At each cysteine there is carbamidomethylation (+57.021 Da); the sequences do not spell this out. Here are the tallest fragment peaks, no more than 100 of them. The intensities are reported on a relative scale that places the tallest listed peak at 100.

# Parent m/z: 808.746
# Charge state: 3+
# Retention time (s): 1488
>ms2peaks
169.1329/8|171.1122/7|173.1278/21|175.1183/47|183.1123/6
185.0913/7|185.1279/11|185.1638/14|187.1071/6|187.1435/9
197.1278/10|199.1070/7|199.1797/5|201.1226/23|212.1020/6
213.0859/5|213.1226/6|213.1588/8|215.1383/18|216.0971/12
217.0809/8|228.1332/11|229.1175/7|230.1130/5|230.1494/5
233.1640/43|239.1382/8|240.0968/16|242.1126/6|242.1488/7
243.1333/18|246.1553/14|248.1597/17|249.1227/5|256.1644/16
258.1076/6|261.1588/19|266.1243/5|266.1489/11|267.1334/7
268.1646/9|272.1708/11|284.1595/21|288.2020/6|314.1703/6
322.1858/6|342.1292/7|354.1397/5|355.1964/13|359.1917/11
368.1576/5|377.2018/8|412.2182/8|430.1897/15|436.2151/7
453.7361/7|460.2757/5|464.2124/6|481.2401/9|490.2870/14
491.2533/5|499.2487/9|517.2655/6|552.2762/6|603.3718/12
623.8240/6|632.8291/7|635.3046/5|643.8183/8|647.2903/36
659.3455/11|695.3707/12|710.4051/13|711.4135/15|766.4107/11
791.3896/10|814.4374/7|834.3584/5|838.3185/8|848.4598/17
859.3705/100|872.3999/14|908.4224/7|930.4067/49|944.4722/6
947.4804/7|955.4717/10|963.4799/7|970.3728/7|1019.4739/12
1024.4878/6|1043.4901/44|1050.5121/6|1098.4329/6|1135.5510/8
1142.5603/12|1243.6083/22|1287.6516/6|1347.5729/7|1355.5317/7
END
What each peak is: 859.3705 = y7, 930.4067 = y8, 175.1183 = y1, 1043.4901 = y9, 647.2903 = y5, 1243.6083 = y11, 284.1595 = b2, 256.1644 = a2, 430.1897 = y7++, 355.1964 = b3, 216.0971 = internal-ASG, 695.3707 = b7, 1142.5603 = y10, 766.4107 = b8, 266.1489 = b2-H2O, 272.1708 = y2, 359.1917 = internal-GSIT, 499.2487 = b5, 268.1646 = internal-PVA, 481.2401 = b5-H2O, 267.1334 = b2-NH3, 963.4799 = y19++, 212.1020 = internal-ATG-H2O, 242.1126 = internal-SGP, 1050.5121 = b12-H2O, 230.1130 = internal-ATG
Best candidate: [Acetyl]-QIASGPVATGGSITVLAPDSCQPR
Assignment confidence: 0.85
Modifications: acetylation on the N-terminus
Molecular formula: C102H170N30O36S
Share of listed intensity explained: 42%

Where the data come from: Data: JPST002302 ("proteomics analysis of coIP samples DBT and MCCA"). Taxonomy: Mus musculus. Experimental condition: genotype: wild type; treatment: anti-MCCA antibody pull-down. Protein cleavage by trypsin. MS/MS on Q Exactive, fragmentation by HCD.